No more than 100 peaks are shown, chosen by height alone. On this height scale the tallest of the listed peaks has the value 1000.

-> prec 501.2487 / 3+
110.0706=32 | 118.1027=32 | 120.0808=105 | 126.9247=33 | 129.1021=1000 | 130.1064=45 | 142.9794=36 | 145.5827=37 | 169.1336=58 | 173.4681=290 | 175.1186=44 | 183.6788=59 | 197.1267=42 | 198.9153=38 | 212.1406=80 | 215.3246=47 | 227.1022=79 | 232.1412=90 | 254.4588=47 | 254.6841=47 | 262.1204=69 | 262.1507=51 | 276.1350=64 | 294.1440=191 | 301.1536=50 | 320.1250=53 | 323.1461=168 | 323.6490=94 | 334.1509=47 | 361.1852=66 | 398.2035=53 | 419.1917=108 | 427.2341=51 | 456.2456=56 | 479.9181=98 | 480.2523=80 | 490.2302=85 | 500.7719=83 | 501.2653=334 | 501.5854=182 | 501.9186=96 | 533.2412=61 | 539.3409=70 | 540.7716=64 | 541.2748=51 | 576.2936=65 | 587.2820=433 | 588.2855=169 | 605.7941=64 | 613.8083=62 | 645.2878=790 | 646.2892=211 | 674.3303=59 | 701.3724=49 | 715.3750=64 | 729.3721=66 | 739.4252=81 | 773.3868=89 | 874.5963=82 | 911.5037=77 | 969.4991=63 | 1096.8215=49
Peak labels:
* 175.1186 = y1 +R
* 232.1412 = y2 +G
* 361.1852 = y3 +E
* 490.2302 = y4 +E
* 587.2820 = y5 +P
* 294.1440 = y5²⁺
* 773.3868 = y6 +K[Carboxymethyl]
* 969.4991 = y8 +PV
* 613.8083 = y10²⁺ +QE
* 276.1350 = b2 +M[Oxidation]K
* 533.2412 = b4 +QE
* 729.3721 = b6 +PV
* 540.7716 = y9-H2O²⁺
* 212.1406 = b2-CH4SO
* 701.3724 = a6
* 479.9181 = prec-CH4SO³⁺
* 480.2523 = prec-CH4SO³⁺+i
* 541.2748 = y9-H2O²⁺+i
* 588.2855 = y5+i
Possible identities:
* M[Oxidation]KQEPVK[Carboxymethyl]PEEGR [70%]
* other [30%]

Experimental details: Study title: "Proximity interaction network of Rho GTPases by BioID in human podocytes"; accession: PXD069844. Sample source (organism): Homo sapiens. Experimental condition: material: immortalized podocytes, streptavidin pulldown. The protease here was trypsin. Measurements were performed with Orbitrap Fusion as the instrument.